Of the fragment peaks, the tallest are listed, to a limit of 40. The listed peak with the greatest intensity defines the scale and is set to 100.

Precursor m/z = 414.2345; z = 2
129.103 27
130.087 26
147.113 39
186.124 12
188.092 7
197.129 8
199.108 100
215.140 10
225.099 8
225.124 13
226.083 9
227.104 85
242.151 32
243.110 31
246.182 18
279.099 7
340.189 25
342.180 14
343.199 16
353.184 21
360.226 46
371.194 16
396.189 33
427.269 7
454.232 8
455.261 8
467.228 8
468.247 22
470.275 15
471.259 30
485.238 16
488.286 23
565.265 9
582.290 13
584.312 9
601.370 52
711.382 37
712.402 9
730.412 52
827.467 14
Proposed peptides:
* ELQPGGVK	good, 95%
Mods: none | Molecular formula: C36H62N10O12 | Monoisotopic mass: 826.4549 Da | Precursor error: -0.5 ppm | Intensity explained: 31% | Backbone bonds with an ion: 4 of 7 | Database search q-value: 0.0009 | Protein's organism: Mus musculus | Residues the ladder does not order: E1-Q3
Matched peaks:
mz,ion
129.103,y1-18
130.087,y1-17
147.113,y1
215.140,a2
225.124,b2-18
246.182,y2
343.199,a3
353.184,b3-18
360.226,y4
371.194,b3
468.247,b4
565.265,b6-17
582.290,b6
827.467,prec

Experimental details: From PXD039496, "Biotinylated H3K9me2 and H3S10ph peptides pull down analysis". The sample is from Mus musculus. Sample details: strain: EGFP-SSC cell line; material: spermatogonial stem cell lysate; time: 48 h differentiation co-culture; extract: biotin-streptavidin peptide pull-down, on-bead digest. Digestion enzyme: trypsin. The peptides were measured on Orbitrap Fusion Lumos. Note that fragments of known charge are reported as if singly charged.